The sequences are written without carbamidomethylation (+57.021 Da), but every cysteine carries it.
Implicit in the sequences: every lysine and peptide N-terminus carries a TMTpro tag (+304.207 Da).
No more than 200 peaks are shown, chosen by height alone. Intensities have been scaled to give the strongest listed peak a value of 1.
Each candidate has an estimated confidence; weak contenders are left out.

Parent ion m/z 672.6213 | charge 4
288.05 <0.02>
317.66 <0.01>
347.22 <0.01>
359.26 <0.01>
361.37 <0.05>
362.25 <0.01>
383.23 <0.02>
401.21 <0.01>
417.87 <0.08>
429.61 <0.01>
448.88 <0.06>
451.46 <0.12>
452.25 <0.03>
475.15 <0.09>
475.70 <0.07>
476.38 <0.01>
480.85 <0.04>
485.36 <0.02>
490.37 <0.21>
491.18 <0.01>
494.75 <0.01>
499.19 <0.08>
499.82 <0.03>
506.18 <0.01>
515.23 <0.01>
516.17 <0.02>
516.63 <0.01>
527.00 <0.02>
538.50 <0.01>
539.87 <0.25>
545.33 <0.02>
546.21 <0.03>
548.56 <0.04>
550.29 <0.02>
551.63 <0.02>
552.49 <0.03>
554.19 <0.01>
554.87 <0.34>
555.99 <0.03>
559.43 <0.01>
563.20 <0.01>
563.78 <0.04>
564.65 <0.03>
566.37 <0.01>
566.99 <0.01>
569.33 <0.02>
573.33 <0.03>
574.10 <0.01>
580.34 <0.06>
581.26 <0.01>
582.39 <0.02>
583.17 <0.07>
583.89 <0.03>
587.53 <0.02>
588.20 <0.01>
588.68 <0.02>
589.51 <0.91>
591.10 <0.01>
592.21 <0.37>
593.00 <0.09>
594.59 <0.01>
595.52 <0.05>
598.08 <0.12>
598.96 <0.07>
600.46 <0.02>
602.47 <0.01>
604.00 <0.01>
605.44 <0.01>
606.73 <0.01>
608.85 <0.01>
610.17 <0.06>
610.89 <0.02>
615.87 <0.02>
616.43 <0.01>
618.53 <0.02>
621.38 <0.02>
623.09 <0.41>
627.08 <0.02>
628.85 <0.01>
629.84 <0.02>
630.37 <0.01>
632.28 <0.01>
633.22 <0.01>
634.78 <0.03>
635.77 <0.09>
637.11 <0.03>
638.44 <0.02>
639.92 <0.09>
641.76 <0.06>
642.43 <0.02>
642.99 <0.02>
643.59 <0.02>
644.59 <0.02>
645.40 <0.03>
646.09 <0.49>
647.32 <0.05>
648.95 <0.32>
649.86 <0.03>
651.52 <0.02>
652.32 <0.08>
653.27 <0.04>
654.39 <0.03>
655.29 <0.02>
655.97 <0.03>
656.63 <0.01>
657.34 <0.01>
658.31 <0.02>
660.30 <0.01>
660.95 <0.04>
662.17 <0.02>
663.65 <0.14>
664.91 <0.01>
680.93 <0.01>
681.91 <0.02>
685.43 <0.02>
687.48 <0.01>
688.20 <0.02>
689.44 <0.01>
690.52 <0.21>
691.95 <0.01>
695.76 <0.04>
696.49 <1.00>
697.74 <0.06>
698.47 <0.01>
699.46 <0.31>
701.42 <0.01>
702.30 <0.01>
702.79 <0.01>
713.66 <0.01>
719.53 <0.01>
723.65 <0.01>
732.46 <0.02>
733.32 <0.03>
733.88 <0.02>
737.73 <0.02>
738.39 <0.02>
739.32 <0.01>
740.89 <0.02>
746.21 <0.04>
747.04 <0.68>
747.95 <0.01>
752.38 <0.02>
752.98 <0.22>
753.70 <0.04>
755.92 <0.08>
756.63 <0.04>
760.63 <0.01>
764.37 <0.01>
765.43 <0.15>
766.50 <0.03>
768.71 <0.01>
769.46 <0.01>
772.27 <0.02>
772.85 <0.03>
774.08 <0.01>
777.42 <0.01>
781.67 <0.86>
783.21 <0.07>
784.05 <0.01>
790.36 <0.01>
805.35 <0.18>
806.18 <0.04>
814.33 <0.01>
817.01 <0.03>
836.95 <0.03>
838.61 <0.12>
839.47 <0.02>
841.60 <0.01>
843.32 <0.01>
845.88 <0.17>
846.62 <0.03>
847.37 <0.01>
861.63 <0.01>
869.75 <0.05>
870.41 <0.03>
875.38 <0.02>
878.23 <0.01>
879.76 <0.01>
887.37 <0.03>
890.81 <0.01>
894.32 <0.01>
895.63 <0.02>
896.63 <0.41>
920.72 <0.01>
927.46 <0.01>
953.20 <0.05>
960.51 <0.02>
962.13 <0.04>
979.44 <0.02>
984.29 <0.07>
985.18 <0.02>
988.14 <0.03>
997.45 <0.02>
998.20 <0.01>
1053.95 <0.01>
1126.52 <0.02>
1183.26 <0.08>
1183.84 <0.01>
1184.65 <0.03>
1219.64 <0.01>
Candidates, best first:
1. MTDIMTEGITIVEDINKR (0.99)
Mods: only the fixed ones; Chemical formula: C103[13C]14H201N25[15N]4O37S2; Calculated monoisotopic mass: 2686.4531 Da; Explained intensity: 54%; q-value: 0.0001; Protein's organism: Mus musculus; Measured neutral mass: 2686.456 Da; Residues the ladder does not order: M1-D3, I11-V12, D14-R18
Explained peaks: 475.15 (y5++); 539.87 (y6++); 646.09 (y8++); 696.49 (y9++); 752.98 (y10++); 781.67 (y11++); 845.88 (y12++); 896.63 (y13++); 598.08 (y13+++); 962.13 (y14++); 652.32 (b3); 765.43 (b4); 499.19 (b6++); 648.95 (b9++); 699.46 (b10++); 805.35 (b12++); 639.92 (b9-H2O++); 690.52 (b10-H2O++); 747.04 (b11-H2O++); 589.51 (y2-H2O or y7++); 653.27 (b3 iso1); 766.50 (b4 iso1)

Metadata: Sample: Mus musculus. The sample was digested using trypsin. Instrument: Orbitrap Eclipse (fragmentation by CID). Fragment masses are of low resolution, good to about 0.5 m/z.